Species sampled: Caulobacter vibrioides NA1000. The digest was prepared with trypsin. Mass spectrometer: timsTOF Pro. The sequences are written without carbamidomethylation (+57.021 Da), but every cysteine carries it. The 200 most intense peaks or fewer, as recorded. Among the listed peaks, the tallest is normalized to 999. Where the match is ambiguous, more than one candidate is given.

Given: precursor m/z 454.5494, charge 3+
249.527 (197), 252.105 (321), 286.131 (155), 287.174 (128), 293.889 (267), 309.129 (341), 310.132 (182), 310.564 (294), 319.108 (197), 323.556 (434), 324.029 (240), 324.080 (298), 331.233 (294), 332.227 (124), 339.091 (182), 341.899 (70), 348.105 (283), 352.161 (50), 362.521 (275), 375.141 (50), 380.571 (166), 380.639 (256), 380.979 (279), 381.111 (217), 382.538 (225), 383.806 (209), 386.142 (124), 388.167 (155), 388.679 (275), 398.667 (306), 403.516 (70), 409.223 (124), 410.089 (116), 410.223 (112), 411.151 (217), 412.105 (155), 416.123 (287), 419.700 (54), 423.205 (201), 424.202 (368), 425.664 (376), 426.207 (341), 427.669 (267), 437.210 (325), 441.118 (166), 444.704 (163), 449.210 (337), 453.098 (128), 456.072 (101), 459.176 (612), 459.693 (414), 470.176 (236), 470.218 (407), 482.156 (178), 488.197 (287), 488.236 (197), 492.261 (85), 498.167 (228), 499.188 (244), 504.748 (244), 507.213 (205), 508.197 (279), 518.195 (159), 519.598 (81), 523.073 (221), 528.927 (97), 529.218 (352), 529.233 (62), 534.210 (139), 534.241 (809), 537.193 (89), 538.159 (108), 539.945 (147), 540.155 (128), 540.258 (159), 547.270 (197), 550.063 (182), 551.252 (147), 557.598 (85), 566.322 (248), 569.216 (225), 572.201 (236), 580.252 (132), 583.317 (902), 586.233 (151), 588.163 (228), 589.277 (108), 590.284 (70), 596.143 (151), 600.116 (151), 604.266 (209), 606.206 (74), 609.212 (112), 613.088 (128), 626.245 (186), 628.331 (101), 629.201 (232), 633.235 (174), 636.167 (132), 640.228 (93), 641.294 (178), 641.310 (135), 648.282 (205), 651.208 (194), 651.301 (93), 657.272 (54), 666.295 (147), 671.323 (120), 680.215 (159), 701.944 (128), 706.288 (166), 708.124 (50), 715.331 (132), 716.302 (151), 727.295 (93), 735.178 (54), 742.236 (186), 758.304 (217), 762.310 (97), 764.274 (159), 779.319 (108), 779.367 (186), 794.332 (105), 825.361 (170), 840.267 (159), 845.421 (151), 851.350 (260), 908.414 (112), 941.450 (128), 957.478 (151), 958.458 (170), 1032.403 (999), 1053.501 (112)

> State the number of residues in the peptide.
13 amino acid residues.

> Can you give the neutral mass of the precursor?
Neutral mass: 1360.626 Da; formula: (m/z − 1.00728) × 3.

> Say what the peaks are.
252.105	b3
309.129	b4
331.233	y3
388.167	b5-H2O
470.218	y8-NH3^2+
534.241	b6
583.317	y5
648.282	b7
779.319	b8
1053.501	y9

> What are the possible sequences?
GGHGPQNMHDAIK
Reliability: 0.95

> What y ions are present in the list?
y3, y5 and y9.

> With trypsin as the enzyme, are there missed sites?
None were missed.

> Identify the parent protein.
Cell elongation specific D,D-transpeptidase (CCNA_01615, A0A0H3C8J0), residues 376 to 388.

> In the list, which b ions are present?
b3, b4, b6, b7 and b8.